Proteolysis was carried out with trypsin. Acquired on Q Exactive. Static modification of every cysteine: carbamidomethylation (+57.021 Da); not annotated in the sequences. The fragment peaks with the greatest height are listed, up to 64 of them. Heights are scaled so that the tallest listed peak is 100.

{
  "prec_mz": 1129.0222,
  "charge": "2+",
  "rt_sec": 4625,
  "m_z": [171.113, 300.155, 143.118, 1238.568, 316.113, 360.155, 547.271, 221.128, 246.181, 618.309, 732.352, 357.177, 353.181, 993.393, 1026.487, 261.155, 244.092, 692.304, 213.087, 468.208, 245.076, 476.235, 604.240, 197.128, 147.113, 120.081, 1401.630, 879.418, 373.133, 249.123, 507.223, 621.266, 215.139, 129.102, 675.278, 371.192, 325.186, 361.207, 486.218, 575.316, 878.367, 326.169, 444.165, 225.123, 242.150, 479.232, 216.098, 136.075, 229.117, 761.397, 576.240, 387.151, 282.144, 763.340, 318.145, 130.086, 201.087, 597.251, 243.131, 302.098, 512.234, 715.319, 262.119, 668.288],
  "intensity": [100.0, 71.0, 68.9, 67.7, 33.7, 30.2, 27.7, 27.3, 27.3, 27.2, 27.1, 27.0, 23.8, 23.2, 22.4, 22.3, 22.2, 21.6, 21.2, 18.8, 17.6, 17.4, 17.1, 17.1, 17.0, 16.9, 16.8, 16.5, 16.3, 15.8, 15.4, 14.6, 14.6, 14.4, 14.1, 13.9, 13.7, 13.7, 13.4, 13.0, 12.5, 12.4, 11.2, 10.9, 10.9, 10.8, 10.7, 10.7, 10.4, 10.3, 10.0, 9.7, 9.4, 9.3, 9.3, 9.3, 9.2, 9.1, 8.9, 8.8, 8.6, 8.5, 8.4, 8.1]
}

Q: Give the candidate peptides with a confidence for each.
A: AVELGADEAYPDFFNAADDVK - very strong

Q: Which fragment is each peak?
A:
147.11 → y1
246.18 → y2
361.21 → y3
476.24 → y4
547.27 → y5
618.31 → y6
732.35 → y7
879.42 → y8
1026.49 → y9
1238.57 → y11
1401.63 → y12
171.11 → b2
300.16 → b3
129.10 → y1-H2O
130.09 → y1-NH3
715.32 → y7-NH3
282.14 → b3-H2O
143.12 → a2
201.09 → int(EA)
213.09 → int(PD)
215.14 → int(EL-CO)
225.12 → int(EL-H2O)
229.12 → int(VE)
242.15 → int(LGA)
243.13 → int(EL)
244.09 → int(GAD)
245.08 → int(DE)
262.12 → int(FN)
302.10 → int(ADD)
316.11 → int(ADE)
357.18 → int(LGAD)
360.16 → int(PDF)
371.19 → int(ELGA)
373.13 → int(GADE)
387.15 → int(ADEA)
507.22 → int(PDFF)
621.27 → int(PDFFN)
692.30 → int(PDFFNA)
120.08 → Imm-F
136.08 → Imm-Y

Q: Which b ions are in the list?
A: b2 and b3.

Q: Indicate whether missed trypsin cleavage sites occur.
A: No missed sites.

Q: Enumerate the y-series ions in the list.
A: y1, y2, y3, y4, y5, y6, y7, y8, y9, y11 and y12.

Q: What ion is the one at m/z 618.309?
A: The ion y6 accounts for m/z 618.309: the last 6 residues (AADDVK), charge 1+.